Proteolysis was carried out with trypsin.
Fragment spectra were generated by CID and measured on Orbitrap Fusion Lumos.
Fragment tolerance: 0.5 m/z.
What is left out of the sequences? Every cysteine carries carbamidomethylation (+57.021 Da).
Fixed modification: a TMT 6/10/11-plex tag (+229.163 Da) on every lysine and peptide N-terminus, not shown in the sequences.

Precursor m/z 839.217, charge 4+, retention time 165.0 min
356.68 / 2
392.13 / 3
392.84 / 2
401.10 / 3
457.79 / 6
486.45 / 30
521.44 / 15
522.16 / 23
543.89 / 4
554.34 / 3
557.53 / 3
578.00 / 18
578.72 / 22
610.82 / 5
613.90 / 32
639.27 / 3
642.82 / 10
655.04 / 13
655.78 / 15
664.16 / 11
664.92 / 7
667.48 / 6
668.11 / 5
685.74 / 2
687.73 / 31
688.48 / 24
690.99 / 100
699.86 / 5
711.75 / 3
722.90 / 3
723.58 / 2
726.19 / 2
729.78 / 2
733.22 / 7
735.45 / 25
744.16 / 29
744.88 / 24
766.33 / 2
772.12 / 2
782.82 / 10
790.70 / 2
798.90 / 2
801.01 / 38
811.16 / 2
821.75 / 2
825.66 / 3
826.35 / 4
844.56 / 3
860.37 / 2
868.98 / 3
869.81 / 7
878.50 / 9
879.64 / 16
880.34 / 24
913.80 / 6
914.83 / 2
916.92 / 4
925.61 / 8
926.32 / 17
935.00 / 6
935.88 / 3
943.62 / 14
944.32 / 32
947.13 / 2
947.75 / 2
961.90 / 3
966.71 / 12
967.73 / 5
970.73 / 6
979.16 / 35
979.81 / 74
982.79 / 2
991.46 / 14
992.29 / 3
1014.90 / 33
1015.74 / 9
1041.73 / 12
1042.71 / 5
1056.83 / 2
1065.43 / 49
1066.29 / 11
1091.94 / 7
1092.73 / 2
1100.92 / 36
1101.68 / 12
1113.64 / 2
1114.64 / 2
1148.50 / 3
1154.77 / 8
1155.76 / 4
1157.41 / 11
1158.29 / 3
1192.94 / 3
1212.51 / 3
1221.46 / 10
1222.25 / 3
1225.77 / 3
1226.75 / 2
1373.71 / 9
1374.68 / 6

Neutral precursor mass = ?
3352.839 Da, obtained as 4 × (m/z − 1.00728).

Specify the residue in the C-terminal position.
Arginine, i.e. R.

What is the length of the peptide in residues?
Length: 30 residues.

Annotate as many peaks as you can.
554.34 = y4, 966.71 = y8, 1113.64 = y9, 1373.71 = y11, 687.73 = y11++, 744.16 = y12++, 879.64 = y15++, 943.62 = y16++, 979.16 = y17++, 1014.90 = y18++, 1065.43 = y19++, 1100.92 = y20++, 1157.41 = y21++, 1192.94 = y22++, 1221.46 = y23++, 1041.73 = b9, 521.44 = b9++, 1154.77 = b10, 578.00 = b10++, 1225.77 = b11, 664.16 = b12++, 991.46 = b19++, 925.61 = b18-H2O++, 967.73 = y8 isotope, 1042.71 = b9 isotope, 1114.64 = y9 isotope, 1155.76 = b10 isotope, 1226.75 = b11 isotope, 1374.68 = y11 isotope

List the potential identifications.
ELAVSALGAIATAAQASLLPYFPAIMEHLR
ID confidence: 99%

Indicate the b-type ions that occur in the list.
b9, b10, b11, b12 and b19.

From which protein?
Importin-4 (IPO4, Q8TEX9), residues 498 to 527.

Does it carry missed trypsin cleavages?
The peptide contains none.